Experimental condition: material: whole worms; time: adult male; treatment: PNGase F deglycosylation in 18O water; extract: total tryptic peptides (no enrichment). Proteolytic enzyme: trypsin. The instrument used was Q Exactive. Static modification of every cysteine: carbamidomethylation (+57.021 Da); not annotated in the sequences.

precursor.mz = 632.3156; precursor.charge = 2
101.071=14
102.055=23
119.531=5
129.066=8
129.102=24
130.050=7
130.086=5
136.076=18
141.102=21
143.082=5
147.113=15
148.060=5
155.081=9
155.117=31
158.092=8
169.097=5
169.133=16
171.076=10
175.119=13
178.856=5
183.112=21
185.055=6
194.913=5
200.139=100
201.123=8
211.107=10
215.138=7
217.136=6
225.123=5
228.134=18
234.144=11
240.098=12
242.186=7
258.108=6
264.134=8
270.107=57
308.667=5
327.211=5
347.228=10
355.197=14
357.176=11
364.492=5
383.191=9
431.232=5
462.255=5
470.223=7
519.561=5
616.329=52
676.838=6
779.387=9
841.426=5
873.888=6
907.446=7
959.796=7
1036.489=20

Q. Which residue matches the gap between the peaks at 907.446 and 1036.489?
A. Delta = 129.043; match: glutamate (E) (residue mass 129.043).

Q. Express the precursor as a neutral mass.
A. 1262.617 Da, where the mass equals 2 times (m/z − 1.00728).

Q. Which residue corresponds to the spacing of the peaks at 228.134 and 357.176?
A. Here the gap is 129.042, a match for glutamate (E) with its residue mass of 129.043.

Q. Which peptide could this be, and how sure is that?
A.
1) NIEQYPGDLSK | 0.99

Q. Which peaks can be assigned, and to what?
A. [(147.113, "y1"), (234.144, "y2"), (347.228, "y3"), (462.255, "y4"), (616.329, "y6"), (308.667, "y6++"), (779.387, "y7"), (907.446, "y8"), (1036.489, "y9"), (228.134, "b2"), (357.176, "b3"), (129.102, "y1-H2O"), (130.086, "y1-NH3"), (211.107, "b2-NH3"), (200.139, "a2"), (155.081, "int PG"), (183.112, "int LS-H2O"), (201.123, "int LS"), (240.098, "int EQ-H2O"), (258.108, "int EQ"), (270.107, "int PGD"), (383.191, "int PGDL"), (470.223, "int PGDLS"), (101.071, "immonium Q"), (102.055, "immonium E"), (136.076, "immonium Y")]

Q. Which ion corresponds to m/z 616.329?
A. The ion observed at m/z 616.329 is y6. It represents the last 6 residues (PGDLSK), charge 1+.

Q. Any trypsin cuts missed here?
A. No missed sites.